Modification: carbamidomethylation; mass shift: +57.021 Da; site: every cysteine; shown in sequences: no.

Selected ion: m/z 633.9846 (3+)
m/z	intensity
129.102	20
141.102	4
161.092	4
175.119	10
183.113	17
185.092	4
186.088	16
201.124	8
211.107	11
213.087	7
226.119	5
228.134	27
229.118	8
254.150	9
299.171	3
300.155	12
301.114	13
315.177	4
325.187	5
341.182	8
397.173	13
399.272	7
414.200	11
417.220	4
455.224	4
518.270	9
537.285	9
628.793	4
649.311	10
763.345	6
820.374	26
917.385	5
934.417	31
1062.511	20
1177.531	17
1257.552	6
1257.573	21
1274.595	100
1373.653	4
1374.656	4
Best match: LNADIVPDKNGNMTQNR
Certainty: 0.99
PTMs: none; Elemental formula: C77H130N26O28S; Theoretical neutral mass: 1898.9269 Da; Bond coverage: 14 of 16; Residues the ladder does not order: L1-N2, Q15-N16
Labelled peaks: [(175.119, "y1"), (185.092, "internal-PD-CO"), (186.088, "internal-NA"), (201.124, "internal-DI-CO"), (211.107, "b2-NH3"), (213.087, "internal-PD"), (228.134, "b2"), (229.118, "internal-DI"), (299.171, "b3"), (300.155, "internal-ADI"), (301.114, "internal-NAD"), (341.182, "internal-PDK"), (397.173, "b4-NH3"), (414.200, "b4"), (417.220, "y3"), (455.224, "internal-PDKN"), (518.270, "y4"), (628.793, "y11-H2O 2+"), (649.311, "y5"), (763.345, "y6"), (820.374, "y7"), (917.385, "y8-NH3"), (934.417, "y8"), (1062.511, "y9"), (1177.531, "y10"), (1257.573, "y11-NH3"), (1274.595, "y11"), (1373.653, "y12"), (1374.656, "y12 isotope")]

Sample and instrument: Experimental condition: material: cell pellet. Proteolysis: trypsin. Run on Q Exactive.